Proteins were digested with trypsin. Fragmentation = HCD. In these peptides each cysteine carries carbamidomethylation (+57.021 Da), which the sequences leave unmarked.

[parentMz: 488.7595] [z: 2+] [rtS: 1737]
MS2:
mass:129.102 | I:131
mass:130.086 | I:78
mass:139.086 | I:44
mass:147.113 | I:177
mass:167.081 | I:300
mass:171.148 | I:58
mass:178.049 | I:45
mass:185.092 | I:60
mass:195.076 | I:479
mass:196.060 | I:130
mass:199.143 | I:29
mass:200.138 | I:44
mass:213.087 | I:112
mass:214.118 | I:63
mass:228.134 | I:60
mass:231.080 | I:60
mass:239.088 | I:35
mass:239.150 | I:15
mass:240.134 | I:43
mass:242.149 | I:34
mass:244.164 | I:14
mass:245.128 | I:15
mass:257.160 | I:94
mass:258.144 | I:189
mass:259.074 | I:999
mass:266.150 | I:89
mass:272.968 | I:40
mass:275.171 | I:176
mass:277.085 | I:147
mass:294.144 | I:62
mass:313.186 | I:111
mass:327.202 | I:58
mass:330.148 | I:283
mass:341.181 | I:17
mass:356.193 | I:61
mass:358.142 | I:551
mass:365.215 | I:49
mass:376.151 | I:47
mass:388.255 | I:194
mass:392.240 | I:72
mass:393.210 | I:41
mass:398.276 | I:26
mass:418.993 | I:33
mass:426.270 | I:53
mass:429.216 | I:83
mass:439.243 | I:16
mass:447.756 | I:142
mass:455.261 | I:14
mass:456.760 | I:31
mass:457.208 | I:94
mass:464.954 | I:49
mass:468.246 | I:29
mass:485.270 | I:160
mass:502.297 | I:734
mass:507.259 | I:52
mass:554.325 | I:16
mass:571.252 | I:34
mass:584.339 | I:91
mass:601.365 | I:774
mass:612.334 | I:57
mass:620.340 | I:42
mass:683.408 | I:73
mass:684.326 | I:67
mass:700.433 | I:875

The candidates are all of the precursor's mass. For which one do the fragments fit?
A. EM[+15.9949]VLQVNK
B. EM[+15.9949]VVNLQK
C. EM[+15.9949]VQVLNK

Answer: B

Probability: 0.99
Peak labels: b2-H2O = 259.074, y6 = 700.433, y5 = 601.365, y4 = 502.297, b3-H2O = 358.142, y3 = 388.255, y2-NH3 = 258.144, y1 = 147.113, y2 = 275.171, y4-NH3 = 485.270, b2 = 277.085, y1-H2O = 129.102, b2-CH4SO = 213.087, int. VVN = 313.186, y2-H2O = 257.160, b4-H2O = 457.208, y5-NH3 = 584.339, y1-NH3 = 130.086, y6-NH3 = 683.408, int. VN = 214.118, int. NLQ = 356.193, int. NL = 228.134, int. VNL = 327.202, int. VV-CO = 171.148, int. VVNL = 426.270, b3 = 376.151, int. NL-CO = 200.138, int. LQ = 242.149, b5-H2O = 571.252, p-CH4SO^2 = 456.760, int. VV = 199.143, int. VNLQ = 455.261